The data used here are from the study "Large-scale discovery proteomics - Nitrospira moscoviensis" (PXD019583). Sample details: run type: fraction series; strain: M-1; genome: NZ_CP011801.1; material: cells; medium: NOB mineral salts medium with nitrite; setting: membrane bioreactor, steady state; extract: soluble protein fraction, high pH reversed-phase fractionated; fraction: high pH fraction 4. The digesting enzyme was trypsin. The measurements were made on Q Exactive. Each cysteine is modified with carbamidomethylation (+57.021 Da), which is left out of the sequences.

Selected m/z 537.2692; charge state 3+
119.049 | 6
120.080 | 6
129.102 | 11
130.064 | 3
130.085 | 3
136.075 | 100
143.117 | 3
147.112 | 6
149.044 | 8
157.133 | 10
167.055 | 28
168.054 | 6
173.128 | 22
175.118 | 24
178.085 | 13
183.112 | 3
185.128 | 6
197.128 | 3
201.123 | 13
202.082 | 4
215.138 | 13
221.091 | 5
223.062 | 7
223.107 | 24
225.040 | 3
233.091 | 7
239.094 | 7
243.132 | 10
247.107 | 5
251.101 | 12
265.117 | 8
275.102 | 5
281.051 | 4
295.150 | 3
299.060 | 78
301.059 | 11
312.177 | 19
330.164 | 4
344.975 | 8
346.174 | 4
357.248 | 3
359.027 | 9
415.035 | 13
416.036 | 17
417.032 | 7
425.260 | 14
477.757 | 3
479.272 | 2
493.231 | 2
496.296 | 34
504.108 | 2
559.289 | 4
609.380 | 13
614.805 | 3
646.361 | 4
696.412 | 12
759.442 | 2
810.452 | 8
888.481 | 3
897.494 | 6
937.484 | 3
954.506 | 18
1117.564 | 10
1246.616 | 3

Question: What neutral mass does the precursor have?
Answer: With 1.00728 as the proton mass, (m/z − 1.00728) × 3 = 1608.786 Da.

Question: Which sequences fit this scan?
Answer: YSLEYGSNSLAIHR
Estimated confidence: very high, 99%

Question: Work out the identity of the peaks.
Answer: {"imm(Y)": 136.08, "y4": 496.30, "a2": 223.11, "y1": 175.12, "internal SL-CO": 173.13, "y2": 312.18, "y9": 954.51, "y3": 425.26, "internal SL": 201.12, "internal LE-CO": 215.14, "y5": 609.38, "y6": 696.41, "b2": 251.10, "internal LE": 243.13, "internal LA-CO": 157.13, "y10": 1117.56, "y7": 810.45, "b2-H2O": 233.09, "internal LA": 185.13, "y8": 897.49, "internal YG": 221.09, "internal SLE": 330.16, "internal SN": 202.08, "b3-H2O": 346.17, "y10^2": 559.29, "y9-NH3": 937.48, "y2-NH3": 295.15, "y9^2": 477.76, "y11-H2O^2": 614.81, "y11": 1246.62, "internal SL-H2O": 183.11, "b4": 493.23, "y4-NH3": 479.27}

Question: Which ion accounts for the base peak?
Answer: m/z 136.075 corresponds to imm(Y), i.e. the immonium ion of tyrosine.

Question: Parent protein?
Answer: Adenine phosphoribosyltransferase (apt, A0A0K2G9E4), residues 95 to 108.

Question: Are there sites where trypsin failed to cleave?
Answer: There are none.